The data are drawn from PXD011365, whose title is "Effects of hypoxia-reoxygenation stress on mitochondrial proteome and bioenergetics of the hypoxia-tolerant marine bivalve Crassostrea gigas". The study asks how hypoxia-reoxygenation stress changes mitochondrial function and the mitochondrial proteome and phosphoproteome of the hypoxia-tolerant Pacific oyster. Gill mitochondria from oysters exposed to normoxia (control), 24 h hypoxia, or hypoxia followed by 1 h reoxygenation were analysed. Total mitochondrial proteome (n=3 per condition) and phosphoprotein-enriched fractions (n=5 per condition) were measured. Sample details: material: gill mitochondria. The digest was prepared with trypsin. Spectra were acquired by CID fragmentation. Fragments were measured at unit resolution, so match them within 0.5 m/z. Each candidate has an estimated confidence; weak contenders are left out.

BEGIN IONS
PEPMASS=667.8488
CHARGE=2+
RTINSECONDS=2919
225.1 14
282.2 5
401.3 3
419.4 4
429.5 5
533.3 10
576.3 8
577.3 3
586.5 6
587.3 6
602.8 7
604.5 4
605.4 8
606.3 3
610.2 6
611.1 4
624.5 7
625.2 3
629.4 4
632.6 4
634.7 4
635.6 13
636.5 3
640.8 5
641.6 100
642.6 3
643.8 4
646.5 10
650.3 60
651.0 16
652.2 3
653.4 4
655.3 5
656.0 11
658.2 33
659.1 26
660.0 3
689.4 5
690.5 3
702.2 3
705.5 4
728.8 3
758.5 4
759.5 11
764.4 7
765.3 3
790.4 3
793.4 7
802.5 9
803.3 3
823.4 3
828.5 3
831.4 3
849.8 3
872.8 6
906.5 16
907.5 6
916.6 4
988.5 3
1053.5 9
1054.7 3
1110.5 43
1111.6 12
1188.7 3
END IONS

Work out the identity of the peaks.
419.4 is y4, 533.3 is y5, 646.5 is y6, 759.5 is y7, 906.5 is y8, 1053.5 is y9, 1110.5 is y10, 624.5 is y11++, 225.1 is b2, 282.2 is b3, 576.3 is b5, 689.4 is b6, 802.5 is b7, 916.6 is b8, 1188.7 is b11, 629.4 is y6-NH3, 577.3 is b5 isotope, 690.5 is b6 isotope, 803.3 is b7 isotope, 907.5 is y8 isotope, 1054.7 is y9 isotope, 1111.6 is y10 isotope

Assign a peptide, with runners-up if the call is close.
SHGFFLLNSNAK (prob. 0.99)

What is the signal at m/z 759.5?
The ion observed at m/z 759.5 is y7. It represents the last 7 residues (LLNSNAK), charge 1+.

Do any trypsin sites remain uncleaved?
No missed sites.

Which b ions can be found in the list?
b2, b3, b5, b6, b7, b8 and b11.

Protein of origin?
P-type domain-containing protein (A0A8W8P450), residues 324 to 335; number of other genes with the same peptide: 1.